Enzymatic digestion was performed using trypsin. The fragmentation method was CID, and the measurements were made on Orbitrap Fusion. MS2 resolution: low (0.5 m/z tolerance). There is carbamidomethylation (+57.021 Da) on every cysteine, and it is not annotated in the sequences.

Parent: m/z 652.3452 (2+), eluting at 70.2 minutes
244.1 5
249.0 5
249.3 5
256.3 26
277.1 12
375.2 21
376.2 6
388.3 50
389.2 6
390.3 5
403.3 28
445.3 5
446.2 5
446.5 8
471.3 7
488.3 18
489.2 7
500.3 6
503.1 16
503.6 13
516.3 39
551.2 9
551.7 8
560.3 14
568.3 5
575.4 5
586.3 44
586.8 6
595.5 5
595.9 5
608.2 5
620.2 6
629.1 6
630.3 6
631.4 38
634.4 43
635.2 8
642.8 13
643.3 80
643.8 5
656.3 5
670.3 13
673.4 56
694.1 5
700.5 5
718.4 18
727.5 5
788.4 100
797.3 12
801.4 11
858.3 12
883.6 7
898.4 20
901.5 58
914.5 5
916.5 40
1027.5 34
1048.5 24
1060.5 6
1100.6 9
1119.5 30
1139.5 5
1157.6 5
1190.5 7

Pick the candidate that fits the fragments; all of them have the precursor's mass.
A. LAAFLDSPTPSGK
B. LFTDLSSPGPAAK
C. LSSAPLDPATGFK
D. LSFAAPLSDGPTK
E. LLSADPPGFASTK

Option A: LAAFLDSPTPSGK. The b and y ion matches total 19 for A, 4 for B, 4 for C, 4 for D and 6 for E.

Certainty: 0.99
Ions assigned:
- 388.3: y4+
- 586.3: y6+
- 673.4: y7+
- 788.4: y8+
- 901.5: y9+
- 1048.5: y10+
- 1119.5: y11+
- 560.3: y11++
- 595.9: y12++
- 256.3: b3+
- 403.3: b4+
- 516.3: b5+
- 631.4: b6+
- 718.4: b7+
- 916.5: b9+
- 1100.6: b11+
- 1157.6: b12+
- 471.3: y5-H2O+
- 568.3: y6-H2O+
- 656.3: y7-NH3+
- 883.6: y9-H2O+
- 700.5: b7-H2O+
- 898.4: b9-H2O+
- 375.2: a4+
- 488.3: a5+
- 643.3: prec-H2O++
- 389.2: y4+ M+1